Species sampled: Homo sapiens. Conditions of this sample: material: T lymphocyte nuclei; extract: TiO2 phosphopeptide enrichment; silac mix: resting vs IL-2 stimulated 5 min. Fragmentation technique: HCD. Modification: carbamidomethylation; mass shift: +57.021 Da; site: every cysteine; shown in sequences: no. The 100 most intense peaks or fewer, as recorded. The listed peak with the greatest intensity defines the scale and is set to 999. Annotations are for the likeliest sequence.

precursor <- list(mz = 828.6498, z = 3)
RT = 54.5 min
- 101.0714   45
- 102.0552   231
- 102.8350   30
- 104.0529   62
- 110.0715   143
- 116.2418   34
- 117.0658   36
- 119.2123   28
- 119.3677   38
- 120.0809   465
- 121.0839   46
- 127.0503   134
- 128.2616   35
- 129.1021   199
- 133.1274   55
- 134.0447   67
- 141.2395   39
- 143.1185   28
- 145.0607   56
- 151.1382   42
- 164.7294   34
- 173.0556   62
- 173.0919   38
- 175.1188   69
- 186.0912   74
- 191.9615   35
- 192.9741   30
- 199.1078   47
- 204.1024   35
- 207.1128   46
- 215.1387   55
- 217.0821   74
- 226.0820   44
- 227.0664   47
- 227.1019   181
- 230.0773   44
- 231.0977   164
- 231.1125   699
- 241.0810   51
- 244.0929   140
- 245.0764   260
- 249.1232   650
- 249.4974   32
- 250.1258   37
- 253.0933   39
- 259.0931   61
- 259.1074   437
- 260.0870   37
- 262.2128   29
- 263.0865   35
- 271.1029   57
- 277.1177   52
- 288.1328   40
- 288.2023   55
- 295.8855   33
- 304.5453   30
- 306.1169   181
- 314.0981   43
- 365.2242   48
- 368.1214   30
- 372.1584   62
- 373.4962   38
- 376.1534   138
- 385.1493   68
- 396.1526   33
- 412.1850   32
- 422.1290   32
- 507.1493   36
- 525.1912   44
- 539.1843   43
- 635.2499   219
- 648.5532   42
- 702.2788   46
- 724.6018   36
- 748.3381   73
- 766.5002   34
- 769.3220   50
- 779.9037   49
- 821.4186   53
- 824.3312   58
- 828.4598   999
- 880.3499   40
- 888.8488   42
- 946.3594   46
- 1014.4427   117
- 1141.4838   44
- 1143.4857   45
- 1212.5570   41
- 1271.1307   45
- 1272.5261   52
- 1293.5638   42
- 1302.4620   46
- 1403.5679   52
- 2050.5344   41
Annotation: 134.0447 -> y1, 263.0865 -> y2, 507.1493 -> y4, 635.2499 -> y5, 748.3381 -> y6, 1014.4427 -> y8, 1143.4857 -> y9, 1272.5261 -> y10, 1403.5679 -> y11, 702.2788 -> y11 2+, 824.3312 -> y13 2+, 888.8488 -> y14 2+, 946.3594 -> y15 2+, 277.1177 -> b2, 245.0764 -> y2-H2O, 259.1074 -> b2-H2O, 102.0552 -> a1, 249.1232 -> a2, 117.0658 -> int. GS-CO, 127.0503 -> int. GS-H2O, 145.0607 -> int. GS, 173.0556 -> int. GD, 230.0773 -> int. GDG, 231.0977 -> int. EE-CO, 241.0810 -> int. EE-H2O, 259.0931 -> int. EE, 260.0870 -> int. DGS, 396.1526 -> int. EEH, 104.0529 -> imm(M), 110.0715 -> imm(H), 120.0809 -> imm(F), 121.0839 -> imm(F) isotope, 250.1258 -> a2 isotope
Proposed sequence: EFGDGSDEN(deam)EMEEHELKDEED, probability 50%; or EFGDGSDENEMEEHELKDEED with an M+1 precursor, probability 40%
A deamidated peptide is hard to tell from a heavier isotope of the unmodified one.
Protein: DnaJ homolog subfamily C member 21 (DNAJC21, Q5F1R6) | Location: 278-298 | Precursor neutral mass: 2482.928 Da